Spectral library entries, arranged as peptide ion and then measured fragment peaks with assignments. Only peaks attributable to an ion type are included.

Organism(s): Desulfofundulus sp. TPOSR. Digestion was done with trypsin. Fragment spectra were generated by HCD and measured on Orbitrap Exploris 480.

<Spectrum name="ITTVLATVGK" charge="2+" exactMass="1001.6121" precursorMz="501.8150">
<masses>788.493 588.374 215.140 187.145 197.130 889.541 475.289 687.446 298.178 404.252 204.135 303.204 397.250 314.209 129.103</masses>
<heights>100 75 71 62 52 48 36 33 21 20 17 15 8 8 6</heights>
<assignment>"y8" "y6" "b2" "a2" "b2-H2O" "y9" "y5" "y7" "b3-H2O" "y4" "y2" "y3" "b4-H2O" "int TVL" "y1-H2O"</assignment>
</Spectrum>
Posterior probability: 99%

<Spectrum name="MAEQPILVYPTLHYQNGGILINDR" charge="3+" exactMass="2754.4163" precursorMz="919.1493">
<masses>1149.134 855.955 1148.637 937.484 332.129 1043.565 203.086 324.227 175.120 987.011 423.301 460.191 211.146 1262.658 183.150 258.110 240.098 175.091 1399.713 1099.589 201.089 329.148 104.054 136.077 857.483 586.361 971.525 173.093 928.972 807.428 700.353 404.189 1693.852 1873.953 101.071</masses>
<heights>100 70 57 56 41 39 38 27 22 22 21 21 20 20 20 19 19 18 15 14 13 12 12 12 11 11 9 9 9 8 8 7 7 7 6</heights>
<assignment>"y20^2 13C" "y15^2" "y20^2" "y16^2" "b3" "y18^2" "b2" "int PIL" "y1" "y17^2" "int PILV" "b4" "int PI" "y11" "int PI-CO" "int EQ" "int EQ-H2O" "a2" "y12" "y10" "int AE" "int AEQ" "immonium M" "immonium Y" "y8" "int PILVY" "y9" "int AE-CO" "y16-NH3^2" "y14^2" "y12^2" "y3" "y15-NH3" "y16" "immonium Q"</assignment>
</Spectrum>
Posterior probability: 99%

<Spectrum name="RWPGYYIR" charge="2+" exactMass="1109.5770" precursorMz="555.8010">
<masses>547.285 768.408 175.120 954.490 823.391 136.076 157.109 908.482 660.327 936.476 112.087 271.178 795.399 158.093 159.093 326.161 497.263 384.704 751.386 343.189 481.213 546.793 632.332 315.194 671.357 288.203</masses>
<heights>100 92 76 60 49 46 39 37 30 29 16 15 14 11 11 9 9 8 7 7 7 7 6 6 6 5</heights>
<assignment>"p-NH3^2" "y6" "y1" "y7" "b6" "immonium Y" "y1-H2O" "a7" "b5" "b7" "immonium R-NH3" "y2-NH3" "a6" "y1-NH3" "immonium W" "b2-NH3" "b4" "y6^2" "y6-NH3" "b2" "int PGYY" "p-H2O^2" "a5" "a2" "y5" "y2"</assignment>
</Spectrum>
Posterior probability: 99%